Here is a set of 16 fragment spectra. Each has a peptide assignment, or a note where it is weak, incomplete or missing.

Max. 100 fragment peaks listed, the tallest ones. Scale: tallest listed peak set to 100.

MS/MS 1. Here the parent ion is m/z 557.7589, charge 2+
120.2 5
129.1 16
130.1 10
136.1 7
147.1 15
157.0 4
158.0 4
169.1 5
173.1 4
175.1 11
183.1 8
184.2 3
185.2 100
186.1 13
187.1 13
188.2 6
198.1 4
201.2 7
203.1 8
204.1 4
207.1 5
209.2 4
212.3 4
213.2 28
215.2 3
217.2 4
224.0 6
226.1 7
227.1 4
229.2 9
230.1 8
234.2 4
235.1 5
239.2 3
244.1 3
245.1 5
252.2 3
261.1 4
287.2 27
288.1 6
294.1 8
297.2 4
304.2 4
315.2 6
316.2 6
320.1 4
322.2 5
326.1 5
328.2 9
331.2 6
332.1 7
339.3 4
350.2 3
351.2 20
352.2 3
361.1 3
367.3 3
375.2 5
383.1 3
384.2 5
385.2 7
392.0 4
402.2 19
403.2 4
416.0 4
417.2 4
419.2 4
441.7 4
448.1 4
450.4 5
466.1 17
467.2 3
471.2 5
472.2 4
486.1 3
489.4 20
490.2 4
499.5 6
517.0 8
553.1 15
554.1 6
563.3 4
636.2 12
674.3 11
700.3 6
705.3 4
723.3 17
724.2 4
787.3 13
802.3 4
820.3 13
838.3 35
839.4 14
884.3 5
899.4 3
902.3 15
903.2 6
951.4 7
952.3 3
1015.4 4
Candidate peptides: none found

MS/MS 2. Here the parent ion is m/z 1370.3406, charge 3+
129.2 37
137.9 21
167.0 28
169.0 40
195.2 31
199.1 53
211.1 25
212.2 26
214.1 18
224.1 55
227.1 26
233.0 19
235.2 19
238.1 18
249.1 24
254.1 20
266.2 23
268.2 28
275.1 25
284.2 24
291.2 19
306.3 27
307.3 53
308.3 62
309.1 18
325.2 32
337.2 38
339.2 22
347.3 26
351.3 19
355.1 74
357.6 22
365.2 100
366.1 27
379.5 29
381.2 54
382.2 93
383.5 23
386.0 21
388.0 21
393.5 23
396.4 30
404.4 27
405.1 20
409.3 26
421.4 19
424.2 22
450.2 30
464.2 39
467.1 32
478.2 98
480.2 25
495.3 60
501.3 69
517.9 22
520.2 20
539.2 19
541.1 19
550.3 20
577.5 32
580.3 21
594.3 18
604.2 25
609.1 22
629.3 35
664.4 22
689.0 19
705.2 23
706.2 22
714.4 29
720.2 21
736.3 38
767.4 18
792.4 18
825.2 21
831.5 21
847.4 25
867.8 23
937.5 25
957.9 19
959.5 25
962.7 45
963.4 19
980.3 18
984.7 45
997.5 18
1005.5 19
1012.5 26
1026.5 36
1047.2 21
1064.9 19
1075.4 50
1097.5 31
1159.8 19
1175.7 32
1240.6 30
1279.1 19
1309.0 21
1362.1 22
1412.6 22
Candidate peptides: not identified

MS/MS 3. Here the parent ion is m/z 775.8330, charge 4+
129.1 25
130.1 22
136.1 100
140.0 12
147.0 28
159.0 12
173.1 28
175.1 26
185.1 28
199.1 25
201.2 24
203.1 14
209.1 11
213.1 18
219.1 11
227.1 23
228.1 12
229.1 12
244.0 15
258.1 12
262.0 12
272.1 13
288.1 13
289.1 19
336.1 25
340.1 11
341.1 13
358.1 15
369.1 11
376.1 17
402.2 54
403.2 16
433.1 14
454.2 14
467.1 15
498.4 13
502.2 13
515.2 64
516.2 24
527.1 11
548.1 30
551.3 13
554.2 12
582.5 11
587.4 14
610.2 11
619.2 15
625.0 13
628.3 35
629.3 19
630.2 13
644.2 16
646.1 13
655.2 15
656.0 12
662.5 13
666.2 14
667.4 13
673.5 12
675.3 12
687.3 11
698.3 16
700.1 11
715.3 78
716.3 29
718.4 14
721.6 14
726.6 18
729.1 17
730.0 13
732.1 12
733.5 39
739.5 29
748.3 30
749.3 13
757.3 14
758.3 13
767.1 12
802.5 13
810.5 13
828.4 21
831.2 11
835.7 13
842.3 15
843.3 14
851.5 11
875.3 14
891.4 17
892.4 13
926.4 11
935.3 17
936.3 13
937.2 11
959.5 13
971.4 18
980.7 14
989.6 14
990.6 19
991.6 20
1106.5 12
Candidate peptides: unassigned

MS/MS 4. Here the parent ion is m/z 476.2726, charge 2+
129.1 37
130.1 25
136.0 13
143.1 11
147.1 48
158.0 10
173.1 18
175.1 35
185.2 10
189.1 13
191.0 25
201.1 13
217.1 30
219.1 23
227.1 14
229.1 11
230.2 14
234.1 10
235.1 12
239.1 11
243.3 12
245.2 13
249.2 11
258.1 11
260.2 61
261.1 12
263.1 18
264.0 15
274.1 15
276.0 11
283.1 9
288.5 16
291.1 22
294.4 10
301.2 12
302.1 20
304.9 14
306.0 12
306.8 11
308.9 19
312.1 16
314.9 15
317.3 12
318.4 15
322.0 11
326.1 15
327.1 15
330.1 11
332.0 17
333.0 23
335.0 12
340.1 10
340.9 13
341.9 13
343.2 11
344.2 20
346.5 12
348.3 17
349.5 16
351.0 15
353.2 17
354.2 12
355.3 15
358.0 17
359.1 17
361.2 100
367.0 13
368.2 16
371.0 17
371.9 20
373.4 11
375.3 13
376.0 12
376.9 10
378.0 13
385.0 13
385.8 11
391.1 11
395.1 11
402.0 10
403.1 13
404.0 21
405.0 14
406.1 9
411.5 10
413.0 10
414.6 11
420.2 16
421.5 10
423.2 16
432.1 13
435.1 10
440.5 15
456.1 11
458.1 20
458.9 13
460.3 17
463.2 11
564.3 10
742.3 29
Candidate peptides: unknown

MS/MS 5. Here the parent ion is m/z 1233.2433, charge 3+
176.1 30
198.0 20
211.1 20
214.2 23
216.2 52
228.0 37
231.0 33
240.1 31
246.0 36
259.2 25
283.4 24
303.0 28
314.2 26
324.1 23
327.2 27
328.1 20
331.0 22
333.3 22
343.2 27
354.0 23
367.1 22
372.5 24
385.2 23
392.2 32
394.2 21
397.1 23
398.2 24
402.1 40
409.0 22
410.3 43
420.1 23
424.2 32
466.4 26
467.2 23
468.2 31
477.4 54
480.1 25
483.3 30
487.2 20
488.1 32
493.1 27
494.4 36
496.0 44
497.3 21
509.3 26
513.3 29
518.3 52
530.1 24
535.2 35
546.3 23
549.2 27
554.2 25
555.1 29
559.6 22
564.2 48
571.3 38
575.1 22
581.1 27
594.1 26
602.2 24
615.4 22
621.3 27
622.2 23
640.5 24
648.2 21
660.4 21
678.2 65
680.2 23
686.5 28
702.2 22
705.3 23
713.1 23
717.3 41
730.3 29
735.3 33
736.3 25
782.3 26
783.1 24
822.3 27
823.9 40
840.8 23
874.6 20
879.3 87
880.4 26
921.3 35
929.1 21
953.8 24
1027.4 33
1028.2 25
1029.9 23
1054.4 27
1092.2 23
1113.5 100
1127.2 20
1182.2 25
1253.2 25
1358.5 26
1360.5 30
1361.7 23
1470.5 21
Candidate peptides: unidentified

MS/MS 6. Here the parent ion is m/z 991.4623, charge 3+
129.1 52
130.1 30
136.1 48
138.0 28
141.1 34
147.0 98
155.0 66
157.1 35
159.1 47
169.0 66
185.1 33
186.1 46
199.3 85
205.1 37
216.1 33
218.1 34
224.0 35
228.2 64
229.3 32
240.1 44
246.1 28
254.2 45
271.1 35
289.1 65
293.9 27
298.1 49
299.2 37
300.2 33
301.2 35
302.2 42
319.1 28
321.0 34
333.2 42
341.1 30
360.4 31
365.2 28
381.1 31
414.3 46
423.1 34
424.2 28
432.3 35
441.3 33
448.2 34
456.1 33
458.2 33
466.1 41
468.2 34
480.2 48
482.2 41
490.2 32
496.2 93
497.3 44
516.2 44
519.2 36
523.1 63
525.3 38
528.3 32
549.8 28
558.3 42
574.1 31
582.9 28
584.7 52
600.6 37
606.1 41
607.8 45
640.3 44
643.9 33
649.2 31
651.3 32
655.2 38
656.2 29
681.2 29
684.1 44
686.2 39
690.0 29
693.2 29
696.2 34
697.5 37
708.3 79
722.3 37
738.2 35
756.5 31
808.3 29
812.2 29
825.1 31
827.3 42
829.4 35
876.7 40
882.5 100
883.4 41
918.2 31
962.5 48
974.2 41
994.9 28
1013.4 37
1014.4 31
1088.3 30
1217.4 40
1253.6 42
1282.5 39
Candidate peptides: unassigned

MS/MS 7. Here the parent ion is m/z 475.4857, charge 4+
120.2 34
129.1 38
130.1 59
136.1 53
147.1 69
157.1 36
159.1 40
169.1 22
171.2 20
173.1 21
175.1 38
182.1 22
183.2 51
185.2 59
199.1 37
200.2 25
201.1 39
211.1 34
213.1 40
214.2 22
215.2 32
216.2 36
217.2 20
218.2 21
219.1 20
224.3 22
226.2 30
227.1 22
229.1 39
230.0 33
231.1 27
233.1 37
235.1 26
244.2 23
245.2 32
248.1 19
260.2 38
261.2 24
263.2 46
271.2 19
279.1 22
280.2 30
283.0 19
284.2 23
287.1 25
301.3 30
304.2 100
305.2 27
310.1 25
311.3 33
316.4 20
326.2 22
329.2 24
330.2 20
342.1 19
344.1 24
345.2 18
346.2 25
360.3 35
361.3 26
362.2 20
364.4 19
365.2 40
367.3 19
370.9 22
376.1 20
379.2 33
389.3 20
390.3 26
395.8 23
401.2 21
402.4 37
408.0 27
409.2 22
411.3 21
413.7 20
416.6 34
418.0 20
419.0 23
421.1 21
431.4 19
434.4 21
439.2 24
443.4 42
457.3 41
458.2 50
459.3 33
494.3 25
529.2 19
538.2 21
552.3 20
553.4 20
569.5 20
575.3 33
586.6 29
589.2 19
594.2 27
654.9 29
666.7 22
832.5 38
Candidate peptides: no reliable match

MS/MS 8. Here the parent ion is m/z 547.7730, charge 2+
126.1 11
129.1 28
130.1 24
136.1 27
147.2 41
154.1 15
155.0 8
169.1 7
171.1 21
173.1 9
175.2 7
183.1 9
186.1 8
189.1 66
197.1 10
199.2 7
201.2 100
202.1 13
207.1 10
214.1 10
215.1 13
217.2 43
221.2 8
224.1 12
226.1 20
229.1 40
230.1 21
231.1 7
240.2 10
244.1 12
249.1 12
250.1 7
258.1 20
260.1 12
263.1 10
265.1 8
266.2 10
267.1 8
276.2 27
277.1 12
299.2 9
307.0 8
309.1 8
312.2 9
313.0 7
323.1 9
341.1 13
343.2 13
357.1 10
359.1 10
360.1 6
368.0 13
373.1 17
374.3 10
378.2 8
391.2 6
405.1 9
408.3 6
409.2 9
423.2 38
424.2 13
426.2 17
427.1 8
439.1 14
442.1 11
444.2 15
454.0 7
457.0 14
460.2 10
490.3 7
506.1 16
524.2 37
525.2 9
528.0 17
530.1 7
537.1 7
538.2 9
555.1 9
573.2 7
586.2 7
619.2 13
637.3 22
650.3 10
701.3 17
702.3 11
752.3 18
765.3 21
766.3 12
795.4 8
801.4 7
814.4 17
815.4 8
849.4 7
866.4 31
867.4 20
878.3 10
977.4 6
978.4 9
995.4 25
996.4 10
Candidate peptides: none found

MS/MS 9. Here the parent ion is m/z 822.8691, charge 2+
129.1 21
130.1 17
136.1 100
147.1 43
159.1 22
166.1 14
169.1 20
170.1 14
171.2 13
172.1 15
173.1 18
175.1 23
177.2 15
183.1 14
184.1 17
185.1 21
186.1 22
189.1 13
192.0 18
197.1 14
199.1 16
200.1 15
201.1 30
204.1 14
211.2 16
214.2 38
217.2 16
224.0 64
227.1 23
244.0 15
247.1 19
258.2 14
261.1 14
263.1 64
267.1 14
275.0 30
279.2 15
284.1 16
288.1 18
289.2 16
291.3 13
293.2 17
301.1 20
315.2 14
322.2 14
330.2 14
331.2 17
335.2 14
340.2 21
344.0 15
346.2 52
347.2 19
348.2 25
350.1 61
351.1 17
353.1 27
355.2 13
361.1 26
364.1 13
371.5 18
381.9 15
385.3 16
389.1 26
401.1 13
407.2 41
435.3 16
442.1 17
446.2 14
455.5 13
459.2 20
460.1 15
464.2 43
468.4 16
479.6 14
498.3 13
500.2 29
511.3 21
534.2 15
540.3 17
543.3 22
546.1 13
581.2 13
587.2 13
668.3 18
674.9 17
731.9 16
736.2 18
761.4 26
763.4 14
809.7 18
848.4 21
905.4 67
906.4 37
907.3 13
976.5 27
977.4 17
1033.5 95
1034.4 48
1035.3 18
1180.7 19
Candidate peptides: not identified

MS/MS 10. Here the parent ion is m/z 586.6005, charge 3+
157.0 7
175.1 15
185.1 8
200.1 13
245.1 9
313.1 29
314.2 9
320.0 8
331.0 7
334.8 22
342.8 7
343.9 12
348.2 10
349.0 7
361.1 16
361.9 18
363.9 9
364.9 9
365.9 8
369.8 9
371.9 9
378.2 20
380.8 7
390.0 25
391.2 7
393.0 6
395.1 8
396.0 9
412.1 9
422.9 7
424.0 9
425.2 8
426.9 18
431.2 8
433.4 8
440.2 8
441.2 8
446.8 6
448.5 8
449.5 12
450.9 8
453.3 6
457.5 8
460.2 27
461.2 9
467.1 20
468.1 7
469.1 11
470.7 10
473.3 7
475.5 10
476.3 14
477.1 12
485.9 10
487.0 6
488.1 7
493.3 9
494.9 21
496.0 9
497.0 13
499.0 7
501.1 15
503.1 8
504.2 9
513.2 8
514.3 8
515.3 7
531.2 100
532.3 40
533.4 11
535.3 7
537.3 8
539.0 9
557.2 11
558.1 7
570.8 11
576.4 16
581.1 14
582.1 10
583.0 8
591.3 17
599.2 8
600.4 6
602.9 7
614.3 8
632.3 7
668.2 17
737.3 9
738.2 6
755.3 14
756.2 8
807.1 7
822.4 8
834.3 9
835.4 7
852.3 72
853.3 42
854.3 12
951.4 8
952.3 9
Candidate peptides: unassigned

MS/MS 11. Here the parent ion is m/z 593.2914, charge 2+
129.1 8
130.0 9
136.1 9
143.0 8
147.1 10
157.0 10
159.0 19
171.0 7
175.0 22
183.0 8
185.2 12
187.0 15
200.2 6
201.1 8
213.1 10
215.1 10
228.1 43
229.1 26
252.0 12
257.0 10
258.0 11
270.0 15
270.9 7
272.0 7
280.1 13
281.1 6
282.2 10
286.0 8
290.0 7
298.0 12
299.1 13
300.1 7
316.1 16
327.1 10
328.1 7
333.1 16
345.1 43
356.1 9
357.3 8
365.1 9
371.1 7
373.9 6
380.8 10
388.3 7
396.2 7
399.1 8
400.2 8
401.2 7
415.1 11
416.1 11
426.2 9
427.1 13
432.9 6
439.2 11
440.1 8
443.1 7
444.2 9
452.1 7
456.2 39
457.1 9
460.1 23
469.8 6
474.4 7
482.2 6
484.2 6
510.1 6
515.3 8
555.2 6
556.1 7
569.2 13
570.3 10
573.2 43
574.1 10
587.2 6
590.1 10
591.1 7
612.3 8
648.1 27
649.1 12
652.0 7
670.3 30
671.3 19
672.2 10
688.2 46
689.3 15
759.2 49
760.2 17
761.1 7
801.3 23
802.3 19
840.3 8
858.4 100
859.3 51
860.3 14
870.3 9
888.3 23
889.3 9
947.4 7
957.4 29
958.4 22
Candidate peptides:
#1 ES(+79.97)EAKKVASR at M+1	98%
Mods: phosphorylation on S2
Formula: C45H82N15O20P
Backbone bonds with an ion: 5 of 9
Residues the ladder does not order: E1-S2, K5-V7, A8-S9
Peaks accounted for:
ion	m/z
y7	759.2
y6	688.2
y6++	345.1
y9-H3PO4	957.4
y8	888.3
y1	175.0
y9-H3PO4 isotope	958.4
y7 isotope	760.2
y3	333.1
y6 isotope	689.3
y8 isotope	889.3
y8-H2O	870.3
b4-H3PO4	399.1

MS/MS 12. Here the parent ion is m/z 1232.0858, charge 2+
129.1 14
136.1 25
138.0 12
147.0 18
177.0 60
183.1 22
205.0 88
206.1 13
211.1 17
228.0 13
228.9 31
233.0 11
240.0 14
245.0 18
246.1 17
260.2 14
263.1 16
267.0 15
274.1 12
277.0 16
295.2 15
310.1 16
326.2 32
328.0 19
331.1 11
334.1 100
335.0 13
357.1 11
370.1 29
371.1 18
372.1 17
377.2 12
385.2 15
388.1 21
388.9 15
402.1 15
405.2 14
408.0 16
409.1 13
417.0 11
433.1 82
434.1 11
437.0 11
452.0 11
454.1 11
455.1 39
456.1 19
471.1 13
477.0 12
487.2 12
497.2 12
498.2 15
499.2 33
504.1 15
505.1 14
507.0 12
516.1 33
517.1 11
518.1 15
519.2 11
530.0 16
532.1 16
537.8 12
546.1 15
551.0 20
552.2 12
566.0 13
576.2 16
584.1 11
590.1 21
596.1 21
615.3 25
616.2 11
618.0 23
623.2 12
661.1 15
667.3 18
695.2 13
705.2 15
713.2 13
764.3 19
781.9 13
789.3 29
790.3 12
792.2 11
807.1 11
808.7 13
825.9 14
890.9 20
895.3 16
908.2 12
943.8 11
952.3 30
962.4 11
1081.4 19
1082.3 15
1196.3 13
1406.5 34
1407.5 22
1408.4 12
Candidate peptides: no confident match

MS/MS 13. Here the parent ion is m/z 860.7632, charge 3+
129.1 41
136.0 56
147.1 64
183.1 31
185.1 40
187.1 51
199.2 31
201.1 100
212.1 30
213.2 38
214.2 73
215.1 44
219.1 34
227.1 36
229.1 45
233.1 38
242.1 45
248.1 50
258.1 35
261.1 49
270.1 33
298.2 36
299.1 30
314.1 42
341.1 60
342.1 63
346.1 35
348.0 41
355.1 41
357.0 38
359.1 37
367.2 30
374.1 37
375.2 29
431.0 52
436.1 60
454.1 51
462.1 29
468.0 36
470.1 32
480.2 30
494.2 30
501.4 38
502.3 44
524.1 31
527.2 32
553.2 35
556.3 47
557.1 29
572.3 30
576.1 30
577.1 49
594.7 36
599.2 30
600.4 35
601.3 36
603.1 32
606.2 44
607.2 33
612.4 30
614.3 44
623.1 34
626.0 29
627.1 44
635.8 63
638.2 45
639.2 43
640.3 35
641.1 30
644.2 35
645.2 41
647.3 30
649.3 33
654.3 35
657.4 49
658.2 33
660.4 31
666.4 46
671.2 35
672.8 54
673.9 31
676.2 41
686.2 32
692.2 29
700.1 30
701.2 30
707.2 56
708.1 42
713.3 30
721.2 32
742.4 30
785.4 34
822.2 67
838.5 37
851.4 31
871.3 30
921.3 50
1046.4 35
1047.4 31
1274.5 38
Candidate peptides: unassigned

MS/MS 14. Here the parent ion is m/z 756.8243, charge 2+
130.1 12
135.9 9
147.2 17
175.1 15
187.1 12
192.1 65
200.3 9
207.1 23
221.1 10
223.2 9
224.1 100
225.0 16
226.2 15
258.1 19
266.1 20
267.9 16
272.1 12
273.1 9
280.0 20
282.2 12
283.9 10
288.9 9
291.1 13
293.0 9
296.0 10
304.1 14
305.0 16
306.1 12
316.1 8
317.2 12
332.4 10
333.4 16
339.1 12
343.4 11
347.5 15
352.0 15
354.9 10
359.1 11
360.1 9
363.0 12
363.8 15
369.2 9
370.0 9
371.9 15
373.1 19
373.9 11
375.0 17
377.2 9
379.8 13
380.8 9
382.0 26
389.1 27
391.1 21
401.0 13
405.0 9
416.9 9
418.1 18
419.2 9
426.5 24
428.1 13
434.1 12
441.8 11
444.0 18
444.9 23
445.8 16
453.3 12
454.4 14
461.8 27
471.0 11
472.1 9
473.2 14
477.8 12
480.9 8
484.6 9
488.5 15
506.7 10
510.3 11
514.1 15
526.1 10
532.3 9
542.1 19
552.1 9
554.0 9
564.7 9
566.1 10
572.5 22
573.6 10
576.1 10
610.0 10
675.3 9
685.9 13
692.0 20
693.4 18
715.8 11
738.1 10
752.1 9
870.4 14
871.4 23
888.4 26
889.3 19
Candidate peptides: no peptide assigned

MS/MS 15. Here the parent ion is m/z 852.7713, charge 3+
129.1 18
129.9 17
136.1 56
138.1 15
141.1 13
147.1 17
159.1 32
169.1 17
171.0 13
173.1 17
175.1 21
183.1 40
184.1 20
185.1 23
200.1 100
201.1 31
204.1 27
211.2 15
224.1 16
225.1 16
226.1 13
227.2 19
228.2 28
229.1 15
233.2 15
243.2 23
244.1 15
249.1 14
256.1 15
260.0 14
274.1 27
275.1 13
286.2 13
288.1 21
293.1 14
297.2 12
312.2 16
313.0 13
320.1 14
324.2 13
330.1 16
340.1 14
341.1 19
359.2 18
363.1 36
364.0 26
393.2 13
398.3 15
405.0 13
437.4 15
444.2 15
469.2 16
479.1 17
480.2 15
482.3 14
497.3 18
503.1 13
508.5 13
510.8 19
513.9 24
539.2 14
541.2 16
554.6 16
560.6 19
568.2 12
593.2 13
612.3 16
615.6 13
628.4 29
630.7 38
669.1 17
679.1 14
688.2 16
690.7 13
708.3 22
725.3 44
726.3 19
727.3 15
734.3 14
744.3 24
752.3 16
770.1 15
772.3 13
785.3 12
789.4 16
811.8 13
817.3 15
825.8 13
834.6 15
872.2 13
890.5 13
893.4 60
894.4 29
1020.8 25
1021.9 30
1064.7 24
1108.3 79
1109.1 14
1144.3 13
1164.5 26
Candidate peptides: unassigned

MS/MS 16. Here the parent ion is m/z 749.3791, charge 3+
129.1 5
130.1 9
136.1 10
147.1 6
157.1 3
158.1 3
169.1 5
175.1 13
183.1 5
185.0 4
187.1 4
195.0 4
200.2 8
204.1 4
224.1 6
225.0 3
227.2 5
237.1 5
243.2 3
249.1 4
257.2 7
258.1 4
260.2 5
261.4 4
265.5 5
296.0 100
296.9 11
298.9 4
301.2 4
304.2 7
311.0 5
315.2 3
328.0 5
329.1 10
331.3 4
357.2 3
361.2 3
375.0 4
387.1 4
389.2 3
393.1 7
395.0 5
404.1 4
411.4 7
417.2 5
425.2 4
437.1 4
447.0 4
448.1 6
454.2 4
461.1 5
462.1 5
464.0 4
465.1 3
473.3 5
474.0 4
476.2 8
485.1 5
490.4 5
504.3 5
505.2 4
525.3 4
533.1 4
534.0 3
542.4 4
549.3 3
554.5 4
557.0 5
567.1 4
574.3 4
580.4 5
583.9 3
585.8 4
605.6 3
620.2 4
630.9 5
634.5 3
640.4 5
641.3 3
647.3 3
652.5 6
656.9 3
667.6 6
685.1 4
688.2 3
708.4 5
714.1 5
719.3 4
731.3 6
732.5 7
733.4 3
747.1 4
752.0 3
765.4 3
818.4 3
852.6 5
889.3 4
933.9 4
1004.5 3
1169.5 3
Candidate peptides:
#1 GS(+79.97)RPLC(+57.02)AVGGAGGLPPVATATTR	60%
#2 none of these	40%
Peaks accounted for:
ion	m/z
b5++	296.0
y1	175.1
y7	719.3
y6	620.2
y5	549.3

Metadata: The analysed material came from Mus musculus. MS/MS acquired on Orbitrap Fusion Lumos. Low-resolution MS/MS; allow 0.5 m/z on fragment masses.